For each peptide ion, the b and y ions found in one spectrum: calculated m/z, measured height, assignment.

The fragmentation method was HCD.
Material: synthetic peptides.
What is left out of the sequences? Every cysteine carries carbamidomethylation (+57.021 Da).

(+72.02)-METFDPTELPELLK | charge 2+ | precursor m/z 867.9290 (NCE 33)
147.1128 / 0.124 [y1]
260.1969 / 0.098 [y2]
373.2809 / 0.065 [y3]
520.3054 / 0.082 [y9^2+]
599.3763 / 0.714 [y5]
712.4603 / 0.237 [y6]
841.5029 / 0.091 [y7]
942.5506 / 0.074 [y8]
1039.6034 / 1.000 [y9]
1154.6304 / 0.355 [y10]
1301.6987 / 0.186 [y11]
1402.7465 / 0.040 [y12]
1531.7891 / 0.035 [y13]

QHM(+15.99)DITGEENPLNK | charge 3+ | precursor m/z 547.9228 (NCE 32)
131.0815 / 0.060 [y2^2+]
147.1128 / 0.493 [y1]
236.1499 / 0.193 [y4^2+]
261.1557 / 0.690 [y2]
264.5972 / 0.116 [b4^2+]
266.1248 / 0.157 [b2]
293.1714 / 0.029 [y5^2+]
371.6631 / 0.088 [b6^2+]
374.2398 / 0.063 [y3]
400.1738 / 0.102 [b7^2+]
450.7247 / 0.007 [y8^2+]
464.6951 / 0.021 [b8^2+]
471.2926 / 1.000 [y4]
528.1871 / 0.297 [b4]
585.3355 / 0.405 [y5]
641.2712 / 0.282 [b5]
714.3781 / 0.623 [y6]
742.3188 / 0.132 [b6]
748.3278 / 0.028 [b13^2+]
757.3512 / 0.012 [y13^2+]
799.3403 / 0.166 [b7]
900.4421 / 0.476 [y8]
928.3829 / 0.109 [b8]
1001.4898 / 0.203 [y9]
1057.4255 / 0.047 [b9]
1171.4684 / 0.043 [b10]

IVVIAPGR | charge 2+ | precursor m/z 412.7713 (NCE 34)
175.1190 / 0.597 [y1]
213.1598 / 0.771 [b2]
312.2282 / 0.091 [b3]
329.1932 / 0.217 [y3]
400.2303 / 0.488 [y4]
513.3143 / 0.498 [y5]
612.3828 / 1.000 [y6]
711.4512 / 0.099 [y7]

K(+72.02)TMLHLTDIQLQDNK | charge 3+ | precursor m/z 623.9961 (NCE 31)
147.1128 / 0.691 [y1]
261.1557 / 0.889 [y2]
302.1711 / 0.477 [b2]
309.1663 / 0.052 [y5^2+]
342.1809 / 0.698 [b5^2+]
373.1956 / 0.140 [y6^2+]
376.1827 / 0.571 [y3]
398.7229 / 0.123 [b6^2+]
429.7376 / 0.060 [y7^2+]
433.2115 / 0.188 [b3]
449.2468 / 0.111 [b7^2+]
504.2412 / 0.767 [y4]
506.7602 / 1.000 [b8^2+]
546.2956 / 0.259 [b4]
563.3022 / 0.161 [b9^2+]
594.3170 / 0.042 [y10^2+]
617.3253 / 0.839 [y5]
627.3315 / 0.271 [b10^2+]
662.8464 / 0.337 [y11^2+]
683.3545 / 0.657 [b5]
683.8736 / 0.033 [b11^2+]
719.3884 / 0.106 [y12^2+]
745.3839 / 0.695 [y6]
784.9087 / 0.135 [y13^2+]
796.4386 / 0.177 [b6]
835.4326 / 0.147 [y14^2+]
858.4680 / 0.274 [y7]
897.4863 / 0.060 [b7]
973.4949 / 0.328 [y8]
1012.5132 / 0.937 [b8]
1074.5426 / 0.535 [y9]
1125.5973 / 0.316 [b9]
1187.6266 / 0.434 [y10]
1253.6559 / 0.086 [b10]
1324.6855 / 0.018 [y11]

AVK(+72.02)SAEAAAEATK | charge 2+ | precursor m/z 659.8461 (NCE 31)
147.1128 / 0.188 [y1]
171.1128 / 0.337 [b2]
248.1605 / 0.066 [y2]
319.1976 / 0.165 [y3]
365.1925 / 0.010 [b7^2+]
371.2289 / 0.539 [b3]
400.7111 / 0.010 [b8^2+]
448.2402 / 0.119 [y4]
458.2609 / 0.078 [b4]
519.2773 / 0.138 [y5]
574.7933 / 0.403 [y11^2+]
586.7933 / 0.007 [b12^2+]
590.3144 / 0.252 [y6]
661.3515 / 0.335 [y7]
790.3941 / 0.309 [y8]
861.4312 / 0.509 [y9]
871.4520 / 0.028 [b9]
948.4633 / 1.000 [y10]
1000.4946 / 0.007 [b10]
1148.5793 / 0.169 [y11]

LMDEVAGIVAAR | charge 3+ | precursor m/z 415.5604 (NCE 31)
175.1190 / 0.117 [y1]
208.6344 / 0.035 [y4^2+]
245.1318 / 0.026 [b2]
246.1561 / 0.050 [y2]
265.1765 / 0.007 [y5^2+]
293.6872 / 0.001 [y6^2+]
317.1932 / 0.144 [y3]
329.2057 / 0.010 [y7^2+]
360.1588 / 0.026 [b3]
416.2616 / 1.000 [y4]
443.2613 / 0.003 [y9^2+]
489.2014 / 0.033 [b4]
529.3456 / 0.019 [y5]
586.3671 / 0.067 [y6]
588.2698 / 0.026 [b5]
657.4042 / 0.036 [y7]
659.3069 / 0.013 [b6]
716.3284 / 0.034 [b7]
756.4727 / 0.005 [y8]
829.4124 / 0.018 [b8]
885.5153 / 0.001 [y9]
928.4808 / 0.001 [b9]